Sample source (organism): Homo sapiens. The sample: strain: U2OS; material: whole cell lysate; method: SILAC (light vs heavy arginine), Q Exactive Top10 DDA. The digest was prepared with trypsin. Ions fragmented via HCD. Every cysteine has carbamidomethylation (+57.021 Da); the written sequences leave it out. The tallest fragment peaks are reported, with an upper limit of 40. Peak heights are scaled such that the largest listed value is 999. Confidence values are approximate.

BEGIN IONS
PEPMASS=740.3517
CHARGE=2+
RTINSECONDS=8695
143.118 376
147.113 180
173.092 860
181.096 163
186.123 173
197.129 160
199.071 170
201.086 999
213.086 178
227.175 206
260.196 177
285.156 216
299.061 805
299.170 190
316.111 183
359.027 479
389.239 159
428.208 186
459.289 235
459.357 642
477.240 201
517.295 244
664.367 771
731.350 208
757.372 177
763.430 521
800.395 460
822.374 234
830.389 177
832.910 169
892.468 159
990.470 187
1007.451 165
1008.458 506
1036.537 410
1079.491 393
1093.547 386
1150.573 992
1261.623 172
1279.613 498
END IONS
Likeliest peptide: AQ(+0.98)EGGGSEVFQELK (99%)
Mods: deamidation on Q2; Chemical formula: C63H98N16O25; Precursor error: -0.0 ppm; Cleavages seen: 11 of 13; Protein: Protein FAM98A (FAM98A, Q8NCA5); Species: Homo sapiens; Neutral mass: 1478.689 Da; Order not fixed by the main ion series: A1-Q2, G6-S7
Annotated peaks:
y1 147.11
y2 260.20
y3 389.24
y4 517.30
y5 664.37
y6 763.43
y7 892.47
y9 1036.54
y10 1093.55
y11 1150.57
y12 1279.61
b2 201.09
y12-H2O 1261.62
a2 173.09
precursor-H2O^2+ 731.35
int Q(+0.98)EG 316.11